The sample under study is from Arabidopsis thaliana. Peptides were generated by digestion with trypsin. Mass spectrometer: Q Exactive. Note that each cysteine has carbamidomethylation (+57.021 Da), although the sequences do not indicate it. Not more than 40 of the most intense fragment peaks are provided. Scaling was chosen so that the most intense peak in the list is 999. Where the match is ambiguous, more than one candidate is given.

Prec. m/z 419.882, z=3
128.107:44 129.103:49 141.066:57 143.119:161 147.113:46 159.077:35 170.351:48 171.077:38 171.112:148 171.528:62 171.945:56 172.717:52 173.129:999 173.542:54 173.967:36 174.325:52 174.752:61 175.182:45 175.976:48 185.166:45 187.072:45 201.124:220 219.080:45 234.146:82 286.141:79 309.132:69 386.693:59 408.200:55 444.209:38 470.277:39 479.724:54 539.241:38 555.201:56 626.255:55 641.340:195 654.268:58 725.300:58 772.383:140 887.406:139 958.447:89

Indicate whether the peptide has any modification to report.
No, none to report.

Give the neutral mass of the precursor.
First m/z − 1.00728, then × 3: 1256.624 Da.

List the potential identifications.
SLVADMGNHVSK (near certain, 99%)

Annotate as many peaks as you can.
y1 = 147.113, y2 = 234.146, y4 = 470.277, y6 = 641.340, y7 = 772.383, y7++ = 386.693, y8 = 887.406, y8++ = 444.209, y9 = 958.447, y9++ = 479.724, b2 = 201.124, y1-H2O = 129.103, a2 = 173.129, int. VA-CO = 143.119, int. AD-CO = 159.077, int. VA = 171.112, int. AD = 187.072, int. VAD = 286.141, int. GNH = 309.132, int. GNHV = 408.200